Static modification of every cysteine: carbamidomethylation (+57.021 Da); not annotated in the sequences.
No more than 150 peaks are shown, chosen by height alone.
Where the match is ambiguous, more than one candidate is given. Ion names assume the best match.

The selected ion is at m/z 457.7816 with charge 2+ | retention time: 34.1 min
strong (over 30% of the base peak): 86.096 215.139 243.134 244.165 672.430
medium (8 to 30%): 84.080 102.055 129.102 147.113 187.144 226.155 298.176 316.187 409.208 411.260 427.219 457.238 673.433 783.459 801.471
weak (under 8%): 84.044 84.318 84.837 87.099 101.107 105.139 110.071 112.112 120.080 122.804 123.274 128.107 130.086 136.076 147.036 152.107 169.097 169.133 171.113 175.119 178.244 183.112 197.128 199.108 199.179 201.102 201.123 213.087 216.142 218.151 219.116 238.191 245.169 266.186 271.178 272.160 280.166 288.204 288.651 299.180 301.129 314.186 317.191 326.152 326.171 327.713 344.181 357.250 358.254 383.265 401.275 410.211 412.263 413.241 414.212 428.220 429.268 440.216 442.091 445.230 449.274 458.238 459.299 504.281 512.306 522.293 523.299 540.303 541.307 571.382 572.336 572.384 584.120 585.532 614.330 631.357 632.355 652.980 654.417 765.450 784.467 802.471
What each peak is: y1 +K at 147.113; y2 +P at 244.165; y3 +I at 357.250; y5 +IT at 571.382; y6 +T at 672.430; y7 +E at 801.471; b2 +LE at 243.134; b3 +T at 344.181; y1-H2O at 129.102; y1-NH3 at 130.086; y2-H2O at 226.155; y6-H2O at 654.417; y6-H2O++ at 327.713; y7-H2O at 783.459; b3-H2O at 326.171; b5-H2O at 540.303; a2 at 215.139; a3 at 316.187; internal TITI at 429.268; internal ETIT at 445.230; imm. E-H2O at 84.044; imm. K-NH3 at 84.080; imm. L/I at 86.096; imm. K at 101.107; imm. E at 102.055; imm. L/I isotope at 87.099; a2 isotope at 216.142; y2 isotope at 245.169; a3 isotope at 317.191; y3 isotope at 358.254; b5-H2O isotope at 541.307; y5 isotope at 572.384; y6 isotope at 673.433; y7-H2O isotope at 784.467; y7 isotope at 802.471
Possible identities: {"LETITIPK": "99%"}
Modified residues: none
Calculated monoisotopic mass: 913.5484 Da
Mass error: +0.2 ppm
Explained intensity: 71%
Bonds covered: 6 of 7
Order not fixed by the main ion series: I4-T5

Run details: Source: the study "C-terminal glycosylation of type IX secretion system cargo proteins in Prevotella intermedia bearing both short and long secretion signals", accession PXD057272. Species sampled: Prevotella intermedia ATCC 25611 = DSM 20706. Recorded for this sample: strain: ATCC 25611; medium: brain-heart infusion and tryptic soy broth with hemin, vitamin K and cysteine; time: 24 h growth. The proteins underwent trypsin digestion. These spectra were measured on Orbitrap Fusion Lumos.